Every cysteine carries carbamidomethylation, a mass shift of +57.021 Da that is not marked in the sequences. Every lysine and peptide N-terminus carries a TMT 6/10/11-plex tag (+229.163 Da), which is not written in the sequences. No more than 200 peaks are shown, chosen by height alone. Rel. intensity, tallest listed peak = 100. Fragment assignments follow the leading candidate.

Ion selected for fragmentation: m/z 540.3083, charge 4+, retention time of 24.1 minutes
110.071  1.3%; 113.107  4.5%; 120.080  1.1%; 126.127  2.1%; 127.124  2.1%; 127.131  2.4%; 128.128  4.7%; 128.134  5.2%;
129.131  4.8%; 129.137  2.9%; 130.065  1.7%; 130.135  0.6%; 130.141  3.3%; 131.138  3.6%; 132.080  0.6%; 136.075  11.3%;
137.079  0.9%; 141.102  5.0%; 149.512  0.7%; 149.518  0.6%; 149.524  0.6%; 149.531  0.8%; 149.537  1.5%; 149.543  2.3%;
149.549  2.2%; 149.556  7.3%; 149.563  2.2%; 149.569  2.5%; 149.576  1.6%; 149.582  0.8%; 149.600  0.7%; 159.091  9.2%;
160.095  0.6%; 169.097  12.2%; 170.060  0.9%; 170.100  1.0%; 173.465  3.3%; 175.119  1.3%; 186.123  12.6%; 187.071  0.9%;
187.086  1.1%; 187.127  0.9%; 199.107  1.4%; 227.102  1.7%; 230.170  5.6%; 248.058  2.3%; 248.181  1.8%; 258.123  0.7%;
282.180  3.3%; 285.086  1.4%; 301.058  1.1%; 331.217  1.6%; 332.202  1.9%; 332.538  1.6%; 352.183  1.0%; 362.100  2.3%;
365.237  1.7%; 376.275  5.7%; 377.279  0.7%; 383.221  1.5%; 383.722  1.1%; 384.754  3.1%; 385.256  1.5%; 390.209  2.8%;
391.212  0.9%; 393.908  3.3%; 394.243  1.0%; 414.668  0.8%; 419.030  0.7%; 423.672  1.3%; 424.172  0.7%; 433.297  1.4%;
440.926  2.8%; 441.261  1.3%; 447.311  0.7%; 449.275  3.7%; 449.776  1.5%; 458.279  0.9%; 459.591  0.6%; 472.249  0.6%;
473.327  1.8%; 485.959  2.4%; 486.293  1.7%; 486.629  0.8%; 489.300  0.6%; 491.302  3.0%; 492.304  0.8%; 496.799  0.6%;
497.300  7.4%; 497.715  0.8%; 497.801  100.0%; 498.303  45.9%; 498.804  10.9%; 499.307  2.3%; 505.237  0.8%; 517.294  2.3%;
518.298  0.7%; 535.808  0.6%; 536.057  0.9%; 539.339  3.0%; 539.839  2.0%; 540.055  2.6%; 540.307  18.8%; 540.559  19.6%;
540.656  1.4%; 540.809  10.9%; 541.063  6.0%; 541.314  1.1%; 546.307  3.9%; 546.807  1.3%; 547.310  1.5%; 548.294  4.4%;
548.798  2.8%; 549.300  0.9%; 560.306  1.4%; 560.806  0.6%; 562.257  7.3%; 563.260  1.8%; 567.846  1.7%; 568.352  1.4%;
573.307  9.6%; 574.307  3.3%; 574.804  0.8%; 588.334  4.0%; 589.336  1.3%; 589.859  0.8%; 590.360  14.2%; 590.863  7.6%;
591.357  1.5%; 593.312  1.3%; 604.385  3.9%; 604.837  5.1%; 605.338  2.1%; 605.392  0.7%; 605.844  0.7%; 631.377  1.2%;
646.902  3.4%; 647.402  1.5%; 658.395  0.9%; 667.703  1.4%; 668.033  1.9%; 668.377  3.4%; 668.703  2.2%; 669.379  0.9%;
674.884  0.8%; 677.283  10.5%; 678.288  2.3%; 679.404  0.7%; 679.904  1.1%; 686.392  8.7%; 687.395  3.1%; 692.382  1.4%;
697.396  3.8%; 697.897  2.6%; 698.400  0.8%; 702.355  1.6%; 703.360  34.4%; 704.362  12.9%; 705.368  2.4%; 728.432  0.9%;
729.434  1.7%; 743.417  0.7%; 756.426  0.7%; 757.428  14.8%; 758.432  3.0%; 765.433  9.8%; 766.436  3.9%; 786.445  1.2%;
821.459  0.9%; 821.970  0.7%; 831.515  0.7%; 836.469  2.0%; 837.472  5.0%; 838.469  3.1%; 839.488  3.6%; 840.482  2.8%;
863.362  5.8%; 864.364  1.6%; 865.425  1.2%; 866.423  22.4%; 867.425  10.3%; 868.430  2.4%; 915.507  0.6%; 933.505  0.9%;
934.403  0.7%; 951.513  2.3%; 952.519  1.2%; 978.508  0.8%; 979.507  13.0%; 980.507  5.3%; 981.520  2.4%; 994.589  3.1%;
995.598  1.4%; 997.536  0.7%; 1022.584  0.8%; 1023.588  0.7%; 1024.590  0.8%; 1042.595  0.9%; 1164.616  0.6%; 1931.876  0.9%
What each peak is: none
Proposed peptide: not identified
Precursor neutral mass: 2157.204 Da

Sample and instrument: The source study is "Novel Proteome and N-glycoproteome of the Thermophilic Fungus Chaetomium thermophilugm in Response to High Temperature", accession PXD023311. The biological source of the sample is Thermochaetoides thermophila. Sample details: strain: CGMCC 3.17990; material: mycelium; medium: CCM medium; time: 3 days growth; temperature: 30, 50 and 55 °C mixed in one TMT set; fraction: 2. The proteins underwent trypsin digestion. Peptides were fragmented with HCD and the spectra were recorded on Q Exactive Plus.